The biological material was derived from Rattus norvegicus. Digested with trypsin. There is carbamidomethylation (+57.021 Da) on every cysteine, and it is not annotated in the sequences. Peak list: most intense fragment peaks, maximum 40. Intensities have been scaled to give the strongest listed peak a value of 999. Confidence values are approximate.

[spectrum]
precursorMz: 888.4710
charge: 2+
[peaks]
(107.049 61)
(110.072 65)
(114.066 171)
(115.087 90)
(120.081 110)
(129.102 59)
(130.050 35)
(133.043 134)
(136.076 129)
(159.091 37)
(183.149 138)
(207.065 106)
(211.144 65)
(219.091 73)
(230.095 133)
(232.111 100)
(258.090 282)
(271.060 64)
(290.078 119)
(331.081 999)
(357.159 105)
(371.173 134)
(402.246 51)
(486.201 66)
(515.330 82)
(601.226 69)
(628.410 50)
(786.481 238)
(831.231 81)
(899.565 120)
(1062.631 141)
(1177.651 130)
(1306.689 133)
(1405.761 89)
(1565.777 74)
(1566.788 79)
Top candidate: LPCVEDYLSAILNRL, secure
Precursor error: -0.7 ppm | Share of listed intensity explained: 44% | Bonds covered: 10 of 14 | Neutral mass: 1774.927 Da | Stretches of unproven order: L1-P2, S9-A10, N13-L15
Peak identities: 402.246 [y3 +NRL], 515.330 [y4 +L], 628.410 [y5 +I], 786.481 [y7 +SA], 899.565 [y8 +L], 1062.631 [y9 +Y], 1177.651 [y10 +D], 1306.689 [y11 +E], 1405.761 [y12 +V], 1565.777 [y13 +C], 211.144 [b2 +LP], 371.173 [b3 +C], 183.149 [a2], 357.159 [int. PCV], 486.201 [int. PCVE], 601.226 [int. PCVED], 133.043 [immonium C(cam)], 136.076 [immonium Y], 1566.788 [y13 isotope]